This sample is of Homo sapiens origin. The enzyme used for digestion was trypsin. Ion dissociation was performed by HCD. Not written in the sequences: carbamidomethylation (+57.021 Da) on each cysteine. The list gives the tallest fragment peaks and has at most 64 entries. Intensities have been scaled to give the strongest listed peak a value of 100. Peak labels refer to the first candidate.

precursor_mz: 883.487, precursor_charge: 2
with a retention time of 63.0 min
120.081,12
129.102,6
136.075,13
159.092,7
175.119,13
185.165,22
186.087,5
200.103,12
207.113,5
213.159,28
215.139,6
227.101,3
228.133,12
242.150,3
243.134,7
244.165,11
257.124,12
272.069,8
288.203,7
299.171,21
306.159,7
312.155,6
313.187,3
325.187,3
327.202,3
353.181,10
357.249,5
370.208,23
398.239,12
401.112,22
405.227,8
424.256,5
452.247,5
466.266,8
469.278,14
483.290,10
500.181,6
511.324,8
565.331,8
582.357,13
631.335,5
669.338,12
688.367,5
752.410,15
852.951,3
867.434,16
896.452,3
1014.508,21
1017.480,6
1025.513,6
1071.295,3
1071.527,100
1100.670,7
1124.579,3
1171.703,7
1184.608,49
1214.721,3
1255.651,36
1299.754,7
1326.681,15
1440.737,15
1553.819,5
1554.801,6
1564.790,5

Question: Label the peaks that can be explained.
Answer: 175.119 -> y1 +R; 306.159 -> y2 +M; 405.227 -> y3 +V; 752.410 -> y6 +TFV; 867.434 -> y7 +D; 1014.508 -> y8 +F; 1071.527 -> y9 +G; 1184.608 -> y10 +L; 1255.651 -> y11 +A; 1326.681 -> y12 +A; 1440.737 -> y13 +N; 1553.819 -> y14 +I; 213.159 -> b2 +LV; 511.324 -> b5 +INA; 582.357 -> b6 +A; 565.331 -> b6-NH3; 185.165 -> a2; 186.087 -> int NA; 228.133 -> int IN; 242.150 -> int ALG; 257.124 -> int NAA; 299.171 -> int INA; 313.187 -> int AALG; 327.202 -> int VIN; 370.208 -> int INAA; 398.239 -> int VINA; 120.081 -> immonium F

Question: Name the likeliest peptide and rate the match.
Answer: LVINAALGFDTFVVMR - firm

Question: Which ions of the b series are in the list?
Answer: b2, b5 and b6.

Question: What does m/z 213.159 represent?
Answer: m/z 213.159 is labelled b2, which refers to the first 2 residues (LV), charge 1+.